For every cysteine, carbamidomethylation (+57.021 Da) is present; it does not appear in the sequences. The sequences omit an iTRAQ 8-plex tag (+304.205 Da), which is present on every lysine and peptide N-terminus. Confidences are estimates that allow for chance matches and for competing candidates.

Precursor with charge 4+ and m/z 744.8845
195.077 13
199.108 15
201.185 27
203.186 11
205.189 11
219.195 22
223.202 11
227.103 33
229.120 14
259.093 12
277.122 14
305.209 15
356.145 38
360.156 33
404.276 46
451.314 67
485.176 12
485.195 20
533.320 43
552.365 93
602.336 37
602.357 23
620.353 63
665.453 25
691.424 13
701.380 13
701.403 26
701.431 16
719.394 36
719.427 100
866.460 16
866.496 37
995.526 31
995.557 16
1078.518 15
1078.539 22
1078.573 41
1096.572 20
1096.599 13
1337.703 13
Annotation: 451.314 y1 +K, 552.365 y2 +T, 665.453 y3 +L, 1337.703 y9, 404.276 b1 +V, 533.320 b2 +E, 620.353 b3 +S, 719.427 b4 +V, 866.496 b5 +F, 995.526 b6 +E, 1096.572 b7 +T, 602.336 b3-H2O, 701.403 b4-H2O, 1078.573 b7-H2O, 691.424 a4, 199.108 PE-CO internal, 227.103 PE internal, 259.093 EE internal, 356.145 PEE internal, 305.209 whole tag
Peptide: VESVFETLVEDSPEEESTLTK, 0.99
Modifications: only the fixed ones; Molecular formula: C116[13C]14H210N28[15N]2O48; Mass error: -7.9 ppm; Explained intensity: 68%; Backbone bonds with an ion: 11 of 20; Taxon: Felis catus; Observed mass: 2975.509 Da; Residues whose order the peaks leave open: L8-S12, P13-T18

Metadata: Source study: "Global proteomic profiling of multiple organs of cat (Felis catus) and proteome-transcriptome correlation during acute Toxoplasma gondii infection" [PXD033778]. The sample is from Felis catus. Conditions of this sample: time: 7 days post-infection. Protease for the digest: trypsin. Analysis was carried out on TripleTOF 5600.